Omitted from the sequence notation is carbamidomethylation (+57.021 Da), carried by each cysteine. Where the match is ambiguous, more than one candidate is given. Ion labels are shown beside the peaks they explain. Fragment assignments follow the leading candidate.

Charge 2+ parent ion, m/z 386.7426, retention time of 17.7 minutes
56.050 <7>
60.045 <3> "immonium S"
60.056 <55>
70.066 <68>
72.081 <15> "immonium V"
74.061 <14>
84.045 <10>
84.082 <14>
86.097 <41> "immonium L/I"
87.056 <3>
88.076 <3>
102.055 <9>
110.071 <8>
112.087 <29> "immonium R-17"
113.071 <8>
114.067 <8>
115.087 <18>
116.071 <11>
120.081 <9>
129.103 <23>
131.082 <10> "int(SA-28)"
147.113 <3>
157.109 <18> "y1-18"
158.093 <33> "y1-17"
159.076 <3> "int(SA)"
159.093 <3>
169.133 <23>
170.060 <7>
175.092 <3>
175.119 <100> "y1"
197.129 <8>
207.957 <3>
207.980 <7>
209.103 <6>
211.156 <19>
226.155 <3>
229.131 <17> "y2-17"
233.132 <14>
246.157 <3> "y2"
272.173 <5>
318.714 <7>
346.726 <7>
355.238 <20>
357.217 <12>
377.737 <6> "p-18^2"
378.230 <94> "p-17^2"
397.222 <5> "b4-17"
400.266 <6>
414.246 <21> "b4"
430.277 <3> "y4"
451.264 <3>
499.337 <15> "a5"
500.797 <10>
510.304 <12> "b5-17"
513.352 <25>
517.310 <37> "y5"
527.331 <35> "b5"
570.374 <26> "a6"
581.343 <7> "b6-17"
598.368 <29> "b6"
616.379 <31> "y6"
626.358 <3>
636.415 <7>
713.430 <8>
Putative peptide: RVSALAR (99%)
Monoisotopic mass: 771.4715 Da
Explained intensity: 55%
Backbone bonds with an ion: 6 of 6
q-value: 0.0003
Observed mass: 771.471 Da
Residues whose order the peaks leave open: none

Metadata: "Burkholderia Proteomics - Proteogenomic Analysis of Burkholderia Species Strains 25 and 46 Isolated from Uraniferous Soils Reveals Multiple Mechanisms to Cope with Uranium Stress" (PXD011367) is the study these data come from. Organism of origin: Burkholderia sp. H5.7(2011). Proteins were subjected to digestion with trypsin. Acquired on Q Exactive.